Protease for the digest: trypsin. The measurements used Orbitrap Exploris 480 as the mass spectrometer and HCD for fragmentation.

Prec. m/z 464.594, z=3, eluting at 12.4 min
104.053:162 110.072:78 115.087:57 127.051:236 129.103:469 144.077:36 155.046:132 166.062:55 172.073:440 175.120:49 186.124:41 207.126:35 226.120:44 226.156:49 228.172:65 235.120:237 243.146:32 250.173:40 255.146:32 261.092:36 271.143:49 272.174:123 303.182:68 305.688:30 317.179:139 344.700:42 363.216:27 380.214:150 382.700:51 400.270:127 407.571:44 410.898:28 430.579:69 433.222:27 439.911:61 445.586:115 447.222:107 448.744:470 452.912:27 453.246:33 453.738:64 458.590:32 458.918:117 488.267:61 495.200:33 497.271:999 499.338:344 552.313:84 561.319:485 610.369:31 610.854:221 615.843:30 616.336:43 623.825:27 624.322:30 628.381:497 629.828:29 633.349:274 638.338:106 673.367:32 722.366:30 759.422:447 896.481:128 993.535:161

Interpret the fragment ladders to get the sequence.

Precursor m/z 464.594 at 3+ works out to 1390.760 Da neutral mass.

y-ion series, C-terminus onward, starting at 19.018 (water plus a proton):
y1 175.120: +156.102 = R
y2 272.174: +97.054 = P
y3 400.270: +128.096 = K
y4 499.338: +99.068 = V
y5 628.381: +129.043 = E
y6 759.422: +131.041 = M
y7 896.481: +137.059 = H
y8 993.535: +97.054 = P
Step from the final y ion to the whole peptide (MH+): 398.23 = a gap of unknown composition

With a proton (1.007) as the starting point, the b ladder from the N-terminus reads:
b2 172.073: +171.066 = a gap consistent with G + N
b3 271.143: +99.070 = V
b 633.349: +362.206 = a gap of unknown composition

The complement of y 993.535 lies 128.10 from b 271.143: K

Combined: [171.066]VKPHMEVKPR. These steps give only the mass of each gap.

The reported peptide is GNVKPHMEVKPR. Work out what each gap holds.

171.066: GN, 171.064 by calculation
The peptide's calculated mass is 1390.750 Da.

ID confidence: confident
Ion assignments:
ion	m/z
immonium M	104.053
immonium H	110.072
a2	144.077
b2-NH3	155.046
b2	172.073
y1	175.120
int(PH-CO)	207.126
int(KP)	226.156
int(VK)	228.172
int(PH)	235.120
a3	243.146
y4(2+)	250.173
y2-NH3	255.146
int(ME)	261.092
b3	271.143
y2	272.174
y5-H2O(2+)	305.688
b6(2+)	317.179
int(KPH)	363.216
y6(2+)	380.214
b7(2+)	382.700
y3	400.270
y10(3+)	407.571
y11(3+)	445.586
b8(2+)	447.222
y7(2+)	448.744
precursor-H2O(3+)	458.590
precursor-NH3(3+)	458.918
y8-H2O(2+)	488.267
y8(2+)	497.271
y4	499.338
y9-H2O(2+)	552.313
y9(2+)	561.319
y5-H2O	610.369
y10(2+)	610.854
y5	628.381
b6	633.349
int(PHMEVK)	722.366
y6	759.422
y7	896.481
y8	993.535